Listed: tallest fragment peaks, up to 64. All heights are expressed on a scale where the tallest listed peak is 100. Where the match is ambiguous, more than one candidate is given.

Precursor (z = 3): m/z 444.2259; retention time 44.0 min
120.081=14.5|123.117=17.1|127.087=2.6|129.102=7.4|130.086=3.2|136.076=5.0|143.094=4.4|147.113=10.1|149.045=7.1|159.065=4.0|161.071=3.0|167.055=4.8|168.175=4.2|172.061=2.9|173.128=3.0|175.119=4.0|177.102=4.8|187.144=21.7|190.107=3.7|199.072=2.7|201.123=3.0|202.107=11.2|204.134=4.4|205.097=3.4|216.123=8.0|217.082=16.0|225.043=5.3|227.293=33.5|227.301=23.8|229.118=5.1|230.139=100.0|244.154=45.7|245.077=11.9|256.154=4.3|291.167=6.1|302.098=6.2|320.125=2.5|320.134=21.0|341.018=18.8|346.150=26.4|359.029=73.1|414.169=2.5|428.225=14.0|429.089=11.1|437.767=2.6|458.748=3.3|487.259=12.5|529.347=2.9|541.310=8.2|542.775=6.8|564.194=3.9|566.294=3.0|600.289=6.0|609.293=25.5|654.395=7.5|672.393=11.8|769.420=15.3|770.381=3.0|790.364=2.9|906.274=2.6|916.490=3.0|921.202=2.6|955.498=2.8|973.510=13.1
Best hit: IN[+0.9840]EGFDLLHSGK, confident
Calculated mass: 1329.6565 Da
Explained intensity: 25%
Residues whose order the peaks leave open: none
Peak identities:
120.081=14.5 imm(F)|123.117=17.1 none|127.087=2.6 none|129.102=7.4 y1-18|130.086=3.2 y1-17|136.076=5.0 none|143.094=4.4 none|147.113=10.1 y1|149.045=7.1 none|159.065=4.0 none|161.071=3.0 none|167.055=4.8 none|168.175=4.2 none|172.061=2.9 none|173.128=3.0 none|175.119=4.0 none|177.102=4.8 none|187.144=21.7 none|190.107=3.7 none|199.072=2.7 none|201.123=3.0 a2|202.107=11.2 none|204.134=4.4 y2|205.097=3.4 none|216.123=8.0 none|217.082=16.0 none|225.043=5.3 none|227.293=33.5 none|227.301=23.8 none|229.118=5.1 b2|230.139=100.0 none|244.154=45.7 none|245.077=11.9 none|256.154=4.3 none|291.167=6.1 y3|302.098=6.2 internal N[+0.9840]EG|320.125=2.5 internal GFD|320.134=21.0 none|341.018=18.8 none|346.150=26.4 none|359.029=73.1 none|414.169=2.5 none|428.225=14.0 y4|429.089=11.1 none|437.767=2.6 none|458.748=3.3 y8^2+|487.259=12.5 y9^2+|529.347=2.9 none|541.310=8.2 y5|542.775=6.8 y10-18^2+|564.194=3.9 none|566.294=3.0 none|600.289=6.0 y11-18^2+|609.293=25.5 y11^2+|654.395=7.5 y6|672.393=11.8 none|769.420=15.3 y7|770.381=3.0 none|790.364=2.9 b7|906.274=2.6 none|916.490=3.0 y8|921.202=2.6 none|955.498=2.8 y9-18|973.510=13.1 y9

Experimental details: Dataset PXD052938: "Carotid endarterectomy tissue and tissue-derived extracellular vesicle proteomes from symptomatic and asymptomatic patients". Species of origin: Homo sapiens. Peptides were generated by digestion with trypsin. Note that the data were acquired on Orbitrap Exploris 480 with HCD fragmentation.